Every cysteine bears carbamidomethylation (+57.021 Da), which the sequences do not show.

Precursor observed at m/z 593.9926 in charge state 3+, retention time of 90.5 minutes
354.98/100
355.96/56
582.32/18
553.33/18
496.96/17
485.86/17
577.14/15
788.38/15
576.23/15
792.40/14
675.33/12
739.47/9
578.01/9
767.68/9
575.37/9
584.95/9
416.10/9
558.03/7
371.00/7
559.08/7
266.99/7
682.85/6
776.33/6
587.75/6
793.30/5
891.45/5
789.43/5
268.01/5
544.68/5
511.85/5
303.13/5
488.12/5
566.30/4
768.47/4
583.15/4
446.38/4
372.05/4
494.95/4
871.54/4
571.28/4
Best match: LDYVLALTVDNFLQR (confidence 99%)
Error: -0.4 ppm
Share of listed intensity explained: 36%
Bonds covered: 7 of 14
Neutral mass: 1778.956 Da
Ion assignments: 303.13 (y2), 416.10 (y3), 792.40 (y6), 891.45 (y7), 446.38 (y7^2+), 496.96 (y8^2+), 553.33 (y9^2+), 776.33 (y13^2+), 675.33 (b6), 788.38 (b7), 494.95 (b9^2+), 682.85 (b12^2+), 739.47 (b13^2+), 871.54 (b8-H2O), 485.86 (b9-H2O^2+), 576.23 (a5), 789.43 (b7 iso1), 793.30 (y6 iso1)

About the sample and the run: Digestion of the proteins employed trypsin. Ions fragmented via CID. Fragment tolerance: 0.5 m/z.